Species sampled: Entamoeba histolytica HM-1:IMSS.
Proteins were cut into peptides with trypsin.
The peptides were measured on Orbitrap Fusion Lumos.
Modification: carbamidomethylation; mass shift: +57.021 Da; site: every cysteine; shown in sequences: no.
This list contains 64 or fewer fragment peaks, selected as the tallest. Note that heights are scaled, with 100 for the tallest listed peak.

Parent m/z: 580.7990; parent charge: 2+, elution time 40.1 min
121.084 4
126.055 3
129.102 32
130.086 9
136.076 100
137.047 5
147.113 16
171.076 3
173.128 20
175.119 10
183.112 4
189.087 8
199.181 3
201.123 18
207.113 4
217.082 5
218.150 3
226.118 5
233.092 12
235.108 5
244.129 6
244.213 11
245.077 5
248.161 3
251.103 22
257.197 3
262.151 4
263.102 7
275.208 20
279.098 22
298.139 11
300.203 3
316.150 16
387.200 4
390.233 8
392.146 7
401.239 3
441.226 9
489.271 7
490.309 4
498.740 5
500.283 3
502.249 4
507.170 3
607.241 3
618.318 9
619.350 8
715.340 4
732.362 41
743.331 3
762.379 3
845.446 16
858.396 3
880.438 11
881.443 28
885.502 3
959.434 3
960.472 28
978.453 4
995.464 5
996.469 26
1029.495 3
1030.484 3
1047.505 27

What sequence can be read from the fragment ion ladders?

Precursor m/z 580.7990 at 2+ works out to 1159.583 Da neutral mass.

Starting from water plus a proton (19.018), the y series reads from the C-terminus:
y1 175.119: +156.101 = R
y2 262.151: +87.032 = S
y ion 618.318: +356.167 = residues not identified by this step
y ion 732.362: +114.044 = N
y ion 845.446: +113.084 = L/I
y ion 960.472: +115.026 = D
y ion 1047.505: +87.033 = S
Last y ion to MH+: 113.09 = L/I

The b-ion series, read from the N-terminus, with a start of 1.007 (one proton):
b2 201.123: +200.116 = a gap, perhaps L/I + S, or T + V
b3 316.150: +115.027 = D

These singly charged ions give only part of the sequence: LSDLN[356.167]SR. I and L are not distinguished.

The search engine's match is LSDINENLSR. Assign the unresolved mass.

The gap of 356.167 is ENL, calculated 356.170.
The whole peptide comes to 1159.583 Da, against 1159.583 measured.

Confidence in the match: almost certain
Interpreted peaks: 173.128 [a2], 175.119 [y1], 183.112 [b2-H2O], 201.123 [b2], 262.151 [y2], 298.139 [b3-H2O], 316.150 [b3], 618.318 [y5], 715.340 [y6-NH3], 732.362 [y6], 845.446 [y7], 881.443 [b8-H2O], 960.472 [y8], 1029.495 [y9-H2O], 1030.484 [y9-NH3], 1047.505 [y9]